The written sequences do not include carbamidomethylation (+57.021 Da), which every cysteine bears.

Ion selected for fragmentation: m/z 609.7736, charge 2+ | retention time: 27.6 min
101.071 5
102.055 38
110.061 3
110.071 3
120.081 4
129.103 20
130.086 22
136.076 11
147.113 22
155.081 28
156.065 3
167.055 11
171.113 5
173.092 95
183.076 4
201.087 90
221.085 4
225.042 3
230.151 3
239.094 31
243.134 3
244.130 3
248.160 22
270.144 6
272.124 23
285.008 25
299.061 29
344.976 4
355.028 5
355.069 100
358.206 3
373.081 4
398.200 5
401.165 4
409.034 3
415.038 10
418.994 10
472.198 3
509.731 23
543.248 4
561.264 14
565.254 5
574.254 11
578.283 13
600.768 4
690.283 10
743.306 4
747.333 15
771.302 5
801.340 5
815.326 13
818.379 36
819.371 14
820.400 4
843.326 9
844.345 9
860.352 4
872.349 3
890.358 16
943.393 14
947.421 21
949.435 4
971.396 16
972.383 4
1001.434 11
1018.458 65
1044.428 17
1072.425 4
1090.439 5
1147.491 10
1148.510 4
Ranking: none found
Observed mass: 1217.533 Da

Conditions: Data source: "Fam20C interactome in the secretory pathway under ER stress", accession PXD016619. Source organism: Homo sapiens. Conditions of this sample: strain: HepG2; material: cells; genotype: FLAG-tagged Fam20C overexpression; extract: anti-FLAG immunoprecipitation, in-gel digest. Digestion enzyme: trypsin. The peptide ions were fragmented by HCD; the mass spectrometer was Q Exactive.